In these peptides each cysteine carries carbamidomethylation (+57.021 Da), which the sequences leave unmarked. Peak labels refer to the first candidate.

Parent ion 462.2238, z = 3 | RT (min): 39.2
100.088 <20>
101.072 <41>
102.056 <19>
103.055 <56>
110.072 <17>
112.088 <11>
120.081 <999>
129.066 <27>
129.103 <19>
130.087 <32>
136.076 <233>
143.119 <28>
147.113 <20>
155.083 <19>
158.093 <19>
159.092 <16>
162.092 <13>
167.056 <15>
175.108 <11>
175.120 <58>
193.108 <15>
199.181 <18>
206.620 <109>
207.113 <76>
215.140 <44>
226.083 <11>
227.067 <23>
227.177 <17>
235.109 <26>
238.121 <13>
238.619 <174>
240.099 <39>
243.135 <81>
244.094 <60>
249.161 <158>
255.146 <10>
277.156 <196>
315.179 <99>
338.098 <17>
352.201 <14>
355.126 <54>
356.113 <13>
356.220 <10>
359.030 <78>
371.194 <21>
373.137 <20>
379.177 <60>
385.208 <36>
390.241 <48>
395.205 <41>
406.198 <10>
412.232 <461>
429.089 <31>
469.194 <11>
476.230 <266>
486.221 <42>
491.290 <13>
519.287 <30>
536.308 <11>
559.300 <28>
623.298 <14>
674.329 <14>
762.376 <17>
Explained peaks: 175.120 y1 +R; 379.177 y3 +GM(ox); 476.230 y4 +P; 238.619 y4(2+); 623.298 y5 +F; 277.156 b2 +YL; 390.241 b3 +L; 519.287 b4 +E; 762.376 b6 +QD; 158.093 y1-NH3; 315.179 y3-CH4SO; 412.232 y4-CH4SO; 206.620 y4-CH4SO(2+); 559.300 y5-CH4SO; 674.329 y6-CH4SO; 249.161 a2; 491.290 a4; 155.083 internal PG; 199.181 internal LL-CO; 215.140 internal LE-CO; 227.177 internal LL; 243.135 internal LE; 244.094 internal QD; 355.126 internal EQD-H2O; 356.220 internal LLE; 371.194 internal LEQ; 373.137 internal EQD; 486.221 internal LEQD; 101.072 imm. Q; 102.056 imm. E; 112.088 imm. R-NH3; 120.081 imm. F; 136.076 imm. Y
Best hit: YLLEQDFPGM(ox)R (secure, 99%)
Mods: oxidation on M10
Elemental formula: C62H93N15O19S
Monoisotopic mass: 1383.6493 Da
Explained intensity: 82%
Bonds covered: 7 of 10
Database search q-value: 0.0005
Residues the ladder does not order: Y1-L2, Q5-D6, G9-M10

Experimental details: This one is from Homo sapiens. Sample details: strain: HEK293T; material: cell lysate; genotype: Flag empty vector; treatment: bait: none (Flag empty vector control); extract: anti-FLAG M2 immunoprecipitation, whole gel lane. Enzyme used for proteolysis: trypsin. Which instrument and fragmentation? Q Exactive HF and HCD.